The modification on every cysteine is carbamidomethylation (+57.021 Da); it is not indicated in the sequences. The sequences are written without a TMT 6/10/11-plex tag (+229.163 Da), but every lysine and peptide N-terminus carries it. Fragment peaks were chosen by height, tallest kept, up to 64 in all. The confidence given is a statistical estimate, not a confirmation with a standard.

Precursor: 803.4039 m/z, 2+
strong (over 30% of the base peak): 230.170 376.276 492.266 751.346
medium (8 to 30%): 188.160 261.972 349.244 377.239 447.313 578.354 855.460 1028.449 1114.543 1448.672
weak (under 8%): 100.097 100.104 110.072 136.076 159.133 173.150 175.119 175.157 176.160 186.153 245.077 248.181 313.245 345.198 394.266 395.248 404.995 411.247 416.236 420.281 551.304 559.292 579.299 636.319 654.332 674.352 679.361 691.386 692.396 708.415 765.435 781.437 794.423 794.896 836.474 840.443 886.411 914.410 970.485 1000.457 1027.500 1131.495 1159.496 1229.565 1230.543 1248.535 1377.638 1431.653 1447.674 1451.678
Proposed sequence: FDSGDYNMAK - 0.99
Modifications: only the fixed ones
Chemical formula: C65[13C]8H110N14[15N]2O22S
Theoretical neutral mass: 1604.7910 Da
Residues the ladder does not order: none
Identified fragments: 136.076: imm. Y | 230.170: whole tag | 349.244: a1 | 376.276: y1 | 377.239: b1 | 447.313: y2 | 492.266: b2 | 551.304: a3 | 578.354: y3 | 579.299: b3 | 636.319: b4 | 692.396: y4 | 751.346: b5 | 794.896: parent-NH3^2 | 855.460: y5 | 886.411: a6 | 914.410: b6 | 970.485: y6 | 1000.457: a7 | 1027.500: y7 | 1028.449: b7 | 1114.543: y8 | 1131.495: a8 | 1159.496: b8 | 1229.565: y9

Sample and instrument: The sample was taken from Mus musculus. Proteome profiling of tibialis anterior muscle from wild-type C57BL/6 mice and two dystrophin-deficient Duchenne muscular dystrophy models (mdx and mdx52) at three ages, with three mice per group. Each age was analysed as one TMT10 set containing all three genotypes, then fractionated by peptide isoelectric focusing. Experimental condition: strain: C57BL/6 background; material: tibialis anterior muscle; health: mixed: healthy and Duchenne muscular dystrophy models; time: 80 weeks of age; multiplexed genotypes: wild type, mdx, mdx52 (3 mice each); fraction: IEF fraction 23. Digestion: trypsin. The measurements used Q Exactive as the mass spectrometer and HCD for fragmentation.